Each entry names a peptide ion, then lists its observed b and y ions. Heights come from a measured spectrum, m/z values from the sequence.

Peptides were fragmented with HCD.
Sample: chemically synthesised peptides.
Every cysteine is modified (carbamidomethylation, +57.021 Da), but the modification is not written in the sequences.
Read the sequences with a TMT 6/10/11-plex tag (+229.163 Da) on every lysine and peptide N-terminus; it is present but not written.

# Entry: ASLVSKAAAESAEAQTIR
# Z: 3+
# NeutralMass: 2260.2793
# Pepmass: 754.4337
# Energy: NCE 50
# MZ;Relative;ion
175.119;80;y1
288.203;13;y2
301.207;65;b1
359.198;2;y6²⁺
388.239;100;b2
389.251;26;y3
501.323;69;b3
517.309;5;y4
522.845;21;b6²⁺
558.363;19;b7²⁺
588.346;26;y5
593.882;22;b8²⁺
600.392;37;b4
629.400;11;b9²⁺
687.424;16;b5
693.922;16;b10²⁺
717.389;5;y6
737.438;10;b11²⁺
772.956;2;b12²⁺
788.426;9;y7
831.455;2;y14²⁺
837.477;3;b13²⁺
875.458;15;y8
1004.501;4;y9
1075.538;6;y10
1146.575;7;y11
1217.612;7;y12

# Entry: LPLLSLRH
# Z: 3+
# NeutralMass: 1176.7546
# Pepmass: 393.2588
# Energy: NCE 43
# MZ;Relative;ion
156.077;15;y1
312.178;2;y2
343.254;100;b1
425.262;3;y3
440.307;16;b2
512.294;16;y4
553.391;14;b3
625.378;5;y5

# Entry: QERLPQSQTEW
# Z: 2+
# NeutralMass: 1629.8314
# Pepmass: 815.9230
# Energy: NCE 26
# MZ;Relative;ion
205.097;3;y1
334.140;2;y2
358.229;5;b1
435.187;3;y3
487.271;6;b2
491.288;4;b6²⁺
534.804;3;b7²⁺
598.833;14;b8²⁺
643.372;8;b3
649.357;19;b9²⁺
650.278;2;y5
713.878;100;b10²⁺
756.457;12;b4
853.509;2;b5
875.389;13;y7
981.568;6;b6
988.473;3;y8
1068.600;3;b7
1144.575;7;y9
1196.658;7;b8
1273.617;6;y10
1297.706;4;b9
1426.749;5;b10

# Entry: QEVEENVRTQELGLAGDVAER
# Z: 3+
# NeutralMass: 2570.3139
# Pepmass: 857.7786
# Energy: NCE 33
# MZ;Relative;ion
175.119;51;y1
304.162;3;y2
358.229;22;b1
375.199;5;y3
474.267;100;y4
487.271;21;b2
586.340;10;b3
607.322;15;b8²⁺
646.315;8;y6
657.846;4;b9²⁺
715.382;19;b4
717.353;12;y7
721.875;4;b10²⁺
757.900;4;y14²⁺
786.397;25;b11²⁺
830.437;5;y8
842.939;10;b12²⁺
844.425;25;b5
864.455;25;y16²⁺
871.450;17;b13²⁺
887.458;21;y9
927.992;17;b14²⁺
928.977;23;y17²⁺
958.468;10;b6
963.510;10;b15²⁺
992.021;5;b16²⁺
993.498;8;y18²⁺
1000.542;20;y10
1043.032;9;y19²⁺
1049.534;83;b17²⁺
1057.536;6;b7
1099.068;11;b18²⁺
1107.553;14;y20²⁺
1129.585;6;y11
1134.587;9;b19²⁺
1199.108;16;b20²⁺

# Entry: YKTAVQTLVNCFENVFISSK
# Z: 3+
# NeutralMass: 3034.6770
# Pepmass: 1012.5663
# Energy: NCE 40
# MZ;Relative;ion
375.749;3;b2²⁺
376.276;28;y1
393.234;4;b1
426.273;5;b3²⁺
461.792;26;b4²⁺
463.308;26;y2
511.326;33;b5²⁺
550.340;63;y3
575.355;89;b6²⁺
625.879;100;b7²⁺
663.424;34;y4
682.421;43;b8²⁺
731.955;25;b9²⁺
750.491;8;b2
788.977;18;b10²⁺
810.492;53;y5
851.539;11;b3
868.992;8;b11²⁺
909.561;10;y6
922.576;17;b4
1007.048;4;b13²⁺
1021.645;24;b5
1023.604;11;y7
1149.703;21;b6
1152.646;10;y8
1250.751;14;b7
1299.715;4;y9
1363.835;10;b8
1462.903;6;b9

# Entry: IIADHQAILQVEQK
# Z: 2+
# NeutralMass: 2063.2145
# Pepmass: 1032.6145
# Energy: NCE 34
# MZ;Relative;ion
343.254;35;b1
376.276;56;y1
456.338;34;b2
504.334;31;y2
527.375;19;b3
633.377;26;y3
642.402;100;b4
732.445;23;y4
779.461;25;b5
860.504;24;y5
861.491;18;y13²⁺
907.520;28;b6
973.588;35;y6
978.557;27;b7
1086.672;16;y7
1091.641;27;b8
1157.709;27;y8
1204.725;15;b9
1285.768;17;y9
1332.784;16;b10
1422.827;40;y10
1608.891;10;y12
1721.975;9;y13

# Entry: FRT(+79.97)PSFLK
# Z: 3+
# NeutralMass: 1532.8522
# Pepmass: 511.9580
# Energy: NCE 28
# MZ;Relative;ion
267.173;1;b2²⁺
357.681;100;b3²⁺
376.276;8;y1
410.760;11;y5²⁺
449.723;3;b5²⁺
489.360;10;y2
523.257;2;b6²⁺
579.799;2;b7²⁺
636.428;9;y3
723.460;1;y4
820.513;32;y5

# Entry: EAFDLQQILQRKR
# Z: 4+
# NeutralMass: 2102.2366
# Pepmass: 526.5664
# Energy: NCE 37
# MZ;Relative;ion
175.119;7;y1
348.240;2;y6³⁺
359.213;6;b1
390.926;4;y7³⁺
408.772;3;y4²⁺
430.250;23;b2
433.612;7;y8³⁺
465.314;16;y5²⁺
471.307;32;y9³⁺
509.649;2;y10³⁺
521.856;23;y6²⁺
582.351;3;y12³⁺
585.885;43;y7²⁺
643.716;6;b12³⁺
649.915;24;y8²⁺
692.345;100;b4
706.457;5;y9²⁺
763.970;4;y10²⁺
786.441;1;b11²⁺
805.429;17;b5
837.504;3;y11²⁺
873.023;6;y12²⁺
933.488;6;b6
1061.547;1;b7

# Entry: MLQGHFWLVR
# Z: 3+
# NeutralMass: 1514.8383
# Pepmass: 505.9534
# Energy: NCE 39
# MZ;Relative;ion
175.119;43;y1
274.187;11;y2
361.211;46;b1
387.271;32;y3
398.720;41;b5²⁺
429.243;8;y6²⁺
457.753;3;y7²⁺
472.255;15;b6²⁺
474.295;50;b2
565.294;4;b7²⁺
573.351;91;y4
578.325;1;y9²⁺
602.353;61;b3
621.836;3;b8²⁺
659.375;100;b4
720.419;88;y5
796.434;8;b5
857.478;7;y6
914.500;11;y7
1042.558;3;y8